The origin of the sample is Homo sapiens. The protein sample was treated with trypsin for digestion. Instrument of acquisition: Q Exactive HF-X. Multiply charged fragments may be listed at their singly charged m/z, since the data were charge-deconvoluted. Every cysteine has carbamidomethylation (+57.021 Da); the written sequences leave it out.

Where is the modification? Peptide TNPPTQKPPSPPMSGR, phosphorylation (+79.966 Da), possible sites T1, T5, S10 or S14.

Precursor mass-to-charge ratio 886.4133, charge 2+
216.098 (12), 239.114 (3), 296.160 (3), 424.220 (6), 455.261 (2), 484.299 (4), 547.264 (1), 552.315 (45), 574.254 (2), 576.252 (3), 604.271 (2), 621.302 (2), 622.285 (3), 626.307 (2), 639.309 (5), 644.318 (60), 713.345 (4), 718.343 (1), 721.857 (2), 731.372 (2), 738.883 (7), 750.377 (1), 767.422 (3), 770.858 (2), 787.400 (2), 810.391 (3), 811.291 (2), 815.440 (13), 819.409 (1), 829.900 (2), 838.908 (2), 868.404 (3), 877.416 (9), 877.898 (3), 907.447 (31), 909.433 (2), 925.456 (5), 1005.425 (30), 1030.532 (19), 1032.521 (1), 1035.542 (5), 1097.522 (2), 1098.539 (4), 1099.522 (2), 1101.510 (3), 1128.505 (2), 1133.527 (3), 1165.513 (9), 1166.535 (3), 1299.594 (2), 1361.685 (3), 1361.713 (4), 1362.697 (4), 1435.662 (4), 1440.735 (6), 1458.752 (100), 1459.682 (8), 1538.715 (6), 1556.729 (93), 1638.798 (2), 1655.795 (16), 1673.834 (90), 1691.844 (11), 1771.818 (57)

It is on S10, making the peptide TNPPTQKPPS[Phospho]PPMSGR. Take y5 at 547.264, y6 at 644.318 and b10 at 1128.505: this evidence fits S10 and not S14. Modification at S10 explains b6 at 639.309, y9 at 1005.425 and y10 at 1133.527; modification at T5 does not. Checked against b2 at 216.098, y9 at 1005.425 and y14 at 1556.729: S10 fits, no fit for T1.

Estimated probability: 99%
Annotation:
547.264  y5
644.318  y6
1005.425  y9
1133.527  y10
1459.682  y13
1556.729  y14
216.098  b2
639.309  b6
1128.505  b10
770.858  b14(2+)
626.307  y6-H2O
713.345  y7-H3PO4
810.391  y8-H3PO4
907.447  y9-H3PO4
1035.542  y10-H3PO4
1361.713  y13-H3PO4
1458.752  y14-H3PO4
1538.715  y14-H2O
621.302  b6-H2O
622.285  b6-NH3
750.377  b7-NH3
424.220  b8-NH3(2+)
1030.532  b10-H3PO4
604.271  b11-H2O(2+)
1435.662  b13-H2O
721.857  b14-H3PO4(2+)
877.416  precursor-H2O(2+)
877.898  precursor-NH3(2+)
1771.818  precursor
296.160  internal-PPT
455.261  internal-PTQK
552.315  internal-PPTQK